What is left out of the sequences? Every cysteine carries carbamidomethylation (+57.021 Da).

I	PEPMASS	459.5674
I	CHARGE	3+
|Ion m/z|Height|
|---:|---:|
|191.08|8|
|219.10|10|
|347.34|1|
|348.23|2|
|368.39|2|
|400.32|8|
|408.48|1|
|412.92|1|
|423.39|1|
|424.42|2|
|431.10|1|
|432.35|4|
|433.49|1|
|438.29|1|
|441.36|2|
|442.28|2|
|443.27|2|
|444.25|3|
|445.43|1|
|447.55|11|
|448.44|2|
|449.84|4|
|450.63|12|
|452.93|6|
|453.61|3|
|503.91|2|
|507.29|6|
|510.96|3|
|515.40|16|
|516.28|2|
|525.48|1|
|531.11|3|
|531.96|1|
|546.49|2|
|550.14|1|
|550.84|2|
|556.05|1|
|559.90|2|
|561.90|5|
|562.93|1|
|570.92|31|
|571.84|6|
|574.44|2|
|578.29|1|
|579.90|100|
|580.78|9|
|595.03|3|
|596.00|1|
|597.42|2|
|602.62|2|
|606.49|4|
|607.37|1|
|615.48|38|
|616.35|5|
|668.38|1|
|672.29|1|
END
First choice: FAETEMHVLTAK 99%
Mods: none; Chemical formula: C61H97N15O19S; Calculated monoisotopic mass: 1375.6806 Da; Precursor mass error: -0.2 ppm; Matched intensity: 53%; Cleavages seen: 5 of 11; Order not fixed by the main ion series: T4-E5, M6-V8, L9-K12
Fragment matches: 191.08 (a2) | 219.10 (b2) | 400.32 (y7^2+) | 432.35 (y4) | 433.49 (y4 isotope) | 515.40 (y9^2+) | 579.90 (y10^2+) | 615.48 (y11^2+)

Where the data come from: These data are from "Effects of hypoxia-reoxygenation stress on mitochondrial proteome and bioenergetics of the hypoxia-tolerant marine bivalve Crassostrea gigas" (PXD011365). The sample derives from Magallana gigas. Sample conditions: material: gill mitochondria; extract: phosphoprotein-enriched mitochondrial proteins. Protease: trypsin. Fragment masses are of low resolution, good to about 0.5 m/z.